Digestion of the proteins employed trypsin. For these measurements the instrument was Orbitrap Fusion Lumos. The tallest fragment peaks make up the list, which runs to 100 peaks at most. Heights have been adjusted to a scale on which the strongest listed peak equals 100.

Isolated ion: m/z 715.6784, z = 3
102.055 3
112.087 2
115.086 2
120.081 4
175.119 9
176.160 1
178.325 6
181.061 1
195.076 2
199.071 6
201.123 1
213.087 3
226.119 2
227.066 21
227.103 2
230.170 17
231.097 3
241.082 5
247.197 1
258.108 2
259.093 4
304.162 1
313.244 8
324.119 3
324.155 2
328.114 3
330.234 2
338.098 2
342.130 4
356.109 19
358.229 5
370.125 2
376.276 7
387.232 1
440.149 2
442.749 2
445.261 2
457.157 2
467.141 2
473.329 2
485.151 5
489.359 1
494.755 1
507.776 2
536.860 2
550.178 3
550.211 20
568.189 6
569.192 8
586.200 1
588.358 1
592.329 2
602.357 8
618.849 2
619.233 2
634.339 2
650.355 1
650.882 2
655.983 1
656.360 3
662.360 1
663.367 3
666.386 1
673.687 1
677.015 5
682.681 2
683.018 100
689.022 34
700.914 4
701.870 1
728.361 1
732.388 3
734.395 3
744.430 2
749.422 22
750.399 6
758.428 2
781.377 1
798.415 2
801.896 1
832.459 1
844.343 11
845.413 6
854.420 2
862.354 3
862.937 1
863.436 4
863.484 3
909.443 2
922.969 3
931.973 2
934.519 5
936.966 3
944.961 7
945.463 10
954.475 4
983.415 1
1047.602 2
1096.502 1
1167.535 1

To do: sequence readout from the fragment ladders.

With m/z 715.6784 and charge 3+, the precursor has a neutral mass of 2144.013 Da.

The y series goes from the C-terminus, and its starting value is water plus a proton (19.018):
y1 175.119: +156.101 = R
y2 304.162: +129.043 = E
y4 550.211: +246.049 = a gap, perhaps C(+45.99) + P, or D + M
Subtracting the last y ion from MH+: 1594.81 = a gap (residues unknown)

b ladder, read from the N-terminal end, beginning with a proton (1.007):
b1 358.229: +357.222 = Q with the terminal +229.16
b2 445.261: +87.032 = S
b3 592.329: +147.068 = F
b4 663.367: +71.038 = A
b5 750.399: +87.032 = S
b6 863.484: +113.085 = L/I
b7 934.519: +71.035 = A
b8 1047.602: +113.083 = L/I

Given the precursor mass, the b ion at 1047.602 and the y ion at 550.211 break bonds that are 548.21 apart: a gap (residues unknown)

These singly charged ions give only part of the sequence: (+229.16)-QSFASLAL<gap 548.21><gap 246.049>ER. I and L are not distinguished.

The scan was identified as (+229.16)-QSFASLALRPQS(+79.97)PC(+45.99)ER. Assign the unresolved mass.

548.21: RPQS(+79.97), 548.211 by calculation
246.049: PC(+45.99), 246.050 by calculation
Whole peptide: calculated 2144.011 Da, measured 2144.013.

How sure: 0.99
Assignments:
mz,ion
102.055,immonium E
112.087,immonium R-NH3
120.081,immonium F
175.119,y1
201.123,internal-SL
226.119,internal-PQ
230.170,intact tag
304.162,y2
330.234,a1
358.229,b1
445.261,b2
550.211,y4
592.329,b3
602.357,b9²⁺
619.233,y5-H3PO4
650.882,b10²⁺
663.367,b4
683.018,parent-H3PO4³⁺
728.361,y13-H3PO4²⁺
732.388,b5-H2O
749.422,b12-H3PO4²⁺
750.399,b5
798.415,b12²⁺
801.896,y14-H3PO4²⁺
844.343,y7-H3PO4
845.413,y15-H3PO4²⁺
863.484,b6
934.519,b7
936.966,b15-H3PO4²⁺
1047.602,b8